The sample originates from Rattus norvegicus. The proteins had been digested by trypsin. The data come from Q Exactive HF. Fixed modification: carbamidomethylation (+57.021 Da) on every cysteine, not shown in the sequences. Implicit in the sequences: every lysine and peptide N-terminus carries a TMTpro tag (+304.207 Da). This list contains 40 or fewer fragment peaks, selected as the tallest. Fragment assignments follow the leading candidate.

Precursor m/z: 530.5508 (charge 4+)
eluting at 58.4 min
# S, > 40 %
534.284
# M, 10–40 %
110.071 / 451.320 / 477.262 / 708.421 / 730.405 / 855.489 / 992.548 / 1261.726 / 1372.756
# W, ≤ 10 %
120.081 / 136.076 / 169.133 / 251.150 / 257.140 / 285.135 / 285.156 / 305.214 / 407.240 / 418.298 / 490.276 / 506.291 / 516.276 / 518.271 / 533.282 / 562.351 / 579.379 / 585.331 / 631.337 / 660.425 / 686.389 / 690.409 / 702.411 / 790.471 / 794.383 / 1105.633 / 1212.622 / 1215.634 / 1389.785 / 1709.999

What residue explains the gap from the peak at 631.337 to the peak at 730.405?
The observed gap, 99.068, agrees with the residue mass of valine (V), 99.068.

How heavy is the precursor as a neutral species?
2118.174 Da, calculated as (m/z − 1.00728) × 4.

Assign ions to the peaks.
y1 +K: 451.320
y2 +Q: 579.379
y3 +E: 708.421
y4 +F: 855.489
y5 +H: 992.548
y6 +I: 1105.633
y8 +GV: 1261.726
y9 +Q: 1389.785
b2 +GD: 477.262
b3 +G: 534.284
b4 +P: 631.337
b5 +V: 730.405
y2-NH3: 562.351
y3-H2O: 690.409
y9-NH3: 1372.756
y9-H2O^2: 686.389
b3-H2O: 516.276
a3: 506.291
a5: 702.411
int(IH): 251.150
int(HF-CO): 257.140
int(HF): 285.135
int(VQG): 285.156
int(GVIH): 407.240
immonium H: 110.071
immonium F: 120.081
whole tag: 305.214

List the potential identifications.
GDGPVQGVIHFEQK
Certainty: 0.99
Also possible: none

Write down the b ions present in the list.
b2, b3, b4 and b5.

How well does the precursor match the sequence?
Computed m/z 530.5502, giving +1.0 ppm error.